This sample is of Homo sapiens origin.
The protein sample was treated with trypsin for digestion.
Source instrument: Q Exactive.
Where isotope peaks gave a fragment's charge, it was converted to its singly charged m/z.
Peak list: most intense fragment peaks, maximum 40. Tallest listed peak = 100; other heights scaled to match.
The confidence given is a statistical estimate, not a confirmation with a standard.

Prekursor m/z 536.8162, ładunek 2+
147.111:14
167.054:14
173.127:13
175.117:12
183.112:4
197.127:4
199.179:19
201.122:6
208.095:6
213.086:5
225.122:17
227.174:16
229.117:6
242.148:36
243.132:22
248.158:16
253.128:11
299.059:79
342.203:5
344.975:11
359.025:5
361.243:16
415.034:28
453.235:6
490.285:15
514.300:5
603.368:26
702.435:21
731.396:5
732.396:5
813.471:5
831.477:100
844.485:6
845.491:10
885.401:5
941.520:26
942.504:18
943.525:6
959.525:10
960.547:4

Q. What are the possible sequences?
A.
* LQEVIELTK | 99%

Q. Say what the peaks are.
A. 147.11 [y1], 201.12 [int(EV-CO)], 225.12 [b2-NH3], 229.12 [int(EV)], 242.15 [b2], 243.13 [int(IE)], 248.16 [y2], 342.20 [int(EVI)], 361.24 [y3], 453.24 [b4-NH3], 490.29 [y4], 603.37 [y5], 702.44 [y6], 813.47 [y7-H2O], 831.48 [y7], 941.52 [y8-H2O], 942.50 [y8-NH3]